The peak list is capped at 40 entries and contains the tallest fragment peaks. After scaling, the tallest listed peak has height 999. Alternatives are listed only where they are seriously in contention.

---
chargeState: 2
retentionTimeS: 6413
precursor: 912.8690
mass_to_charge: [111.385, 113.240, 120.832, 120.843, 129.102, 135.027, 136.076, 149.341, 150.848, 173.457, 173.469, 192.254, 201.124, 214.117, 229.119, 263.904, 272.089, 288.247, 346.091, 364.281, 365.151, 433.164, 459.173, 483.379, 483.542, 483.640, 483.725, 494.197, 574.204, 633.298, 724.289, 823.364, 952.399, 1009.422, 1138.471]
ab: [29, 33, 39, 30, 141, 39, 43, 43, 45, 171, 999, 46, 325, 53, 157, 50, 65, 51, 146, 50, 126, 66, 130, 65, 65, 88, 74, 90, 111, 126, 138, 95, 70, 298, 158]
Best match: DIDDDLEGEVTEEC(+58.01)GK
Estimated confidence: near certain
Molecular formula: C72H113N17O36S | Theoretical neutral mass: 1823.7255 Da | Error: -1.1 ppm | Intensity explained: 47% | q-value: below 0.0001 | Source protein: Poly(U)-binding-splicing factor PUF60 (PUF60, Q9UHX1) | Position in protein: 474-489 | Species: Homo sapiens | Residues whose order the peaks leave open: D1-I2, T11-E12, C14-K16
What each peak is: 201.124 -> a2+ | 1009.422 -> y9+ | 1138.471 -> y10+ | 229.119 -> b2+ | 346.091 -> internal DDD | 129.102 -> y1-H2O+ | 724.289 -> y6+ | 459.173 -> b4+ | 365.151 -> y3+ | 574.204 -> b5+ | 823.364 -> y7+ | 494.197 -> y4+ | 952.399 -> y8+

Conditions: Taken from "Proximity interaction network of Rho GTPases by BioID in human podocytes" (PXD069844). The sample was obtained from Homo sapiens. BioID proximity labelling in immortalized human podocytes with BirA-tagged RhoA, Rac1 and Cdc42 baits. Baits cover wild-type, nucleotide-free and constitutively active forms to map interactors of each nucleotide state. The sample: material: immortalized podocytes, streptavidin pulldown; treatment: BioID bait Cdc42; genotype: wild type. The digestion used trypsin. Which instrument? Orbitrap Fusion.